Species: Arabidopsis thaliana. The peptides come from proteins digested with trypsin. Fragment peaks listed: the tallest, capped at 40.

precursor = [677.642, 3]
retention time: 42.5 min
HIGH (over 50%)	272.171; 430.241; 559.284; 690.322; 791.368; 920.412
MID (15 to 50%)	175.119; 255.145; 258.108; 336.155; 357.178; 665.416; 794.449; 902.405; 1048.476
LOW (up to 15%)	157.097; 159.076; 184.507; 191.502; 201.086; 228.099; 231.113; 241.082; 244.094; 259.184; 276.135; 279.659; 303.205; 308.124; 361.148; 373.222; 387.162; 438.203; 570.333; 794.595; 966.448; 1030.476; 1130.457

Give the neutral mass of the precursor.
Neutral mass = 3 × (m/z − 1.00728) = 2029.904 Da.

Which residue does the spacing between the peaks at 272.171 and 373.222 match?
The separation is 101.051, consistent with threonine (T) at residue mass 101.048.

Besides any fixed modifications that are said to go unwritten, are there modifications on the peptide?
The answer is no.

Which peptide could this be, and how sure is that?
#1 ASSGYLGAEFQETMEGTPR	near certain, 99%

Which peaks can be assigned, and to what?
175.119: y1 +R, 272.171: y2 +P, 373.222: y3 +T, 430.241: y4 +G, 559.284: y5 +E, 690.322: y6 +M, 791.368: y7 +T, 920.412: y8 +E, 1048.476: y9 +Q, 159.076: b2 +AS, 255.145: y2-NH3, 902.405: y8-H2O, 228.099: b3-H2O, 201.086: int. AE, 258.108: int. QE, 276.135: int. FQ, 308.124: int. SGY

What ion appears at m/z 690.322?
Peak m/z 690.322 -> y6: the last 6 residues (MEGTPR), charge 1+.

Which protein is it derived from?
SNF1-related protein kinase catalytic subunit alpha KIN10 (KIN10, Q38997), residues 337 to 355 (not unique: other genes encoding it, 3).